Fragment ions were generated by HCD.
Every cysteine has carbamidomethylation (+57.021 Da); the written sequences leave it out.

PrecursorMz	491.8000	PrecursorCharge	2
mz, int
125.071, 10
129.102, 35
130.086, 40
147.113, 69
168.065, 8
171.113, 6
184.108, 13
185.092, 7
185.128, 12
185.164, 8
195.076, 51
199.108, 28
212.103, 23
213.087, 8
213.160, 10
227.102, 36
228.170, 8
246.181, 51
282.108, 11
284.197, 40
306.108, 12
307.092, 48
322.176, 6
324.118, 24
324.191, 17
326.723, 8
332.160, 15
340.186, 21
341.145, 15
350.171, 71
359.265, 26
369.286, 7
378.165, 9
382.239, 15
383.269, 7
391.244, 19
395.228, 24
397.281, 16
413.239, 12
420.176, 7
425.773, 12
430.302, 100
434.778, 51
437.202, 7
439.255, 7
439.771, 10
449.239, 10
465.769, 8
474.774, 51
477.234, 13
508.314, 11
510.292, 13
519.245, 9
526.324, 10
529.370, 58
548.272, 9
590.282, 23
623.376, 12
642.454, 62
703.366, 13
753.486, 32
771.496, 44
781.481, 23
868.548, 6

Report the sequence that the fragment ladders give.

The precursor, m/z 491.8000 with charge state 2+, has neutral mass 981.585 Da.

Start at 19.018 (water plus a proton) and follow the y series from the C-terminus:
y1 147.113: +128.095 = K
y2 246.181: +99.068 = V
y3 359.265: +113.084 = L/I
y4 430.302: +71.037 = A
y5 529.370: +99.068 = V
y6 642.454: +113.084 = L/I
y7 771.496: +129.042 = E
y8 868.548: +97.052 = P
MH+ exceeds the last y ion by 114.04, corresponding to N

Starting from a proton (1.007), the b series reads from the N-terminus:
b2 212.103: +211.096 = perhaps N + P (order unknown)
b3 341.145: +129.042 = E

The sequence assigned to this spectrum is NPELVALVK, and its computed mass is 981.586 Da. These steps cannot tell L from I.

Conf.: secure, 99%
Fragment ions: y1-18 129.102, y1-17 130.086, y1 147.113, internal VA 171.113, a2 184.108, internal AL 185.128, internal LV-28 185.164, b2-17 195.076, internal PE-28 199.108, b2 212.103, internal LV 213.160, internal PE 227.102, y2-18 228.170, y2 246.181, internal LVA 284.197, internal PEL-18 322.176, b3-17 324.118, internal PEL 340.186, b3 341.145, y3 359.265, internal LVAL 397.281, internal ELVA 413.239, y8-18^2+ 425.773, y4 430.302, y8^2+ 434.778, b4-17 437.202, internal PELV 439.255, internal PELVA 510.292, y5 529.370, internal PELVAL 623.376, y6 642.454, y7-18 753.486, y7 771.496, y8 868.548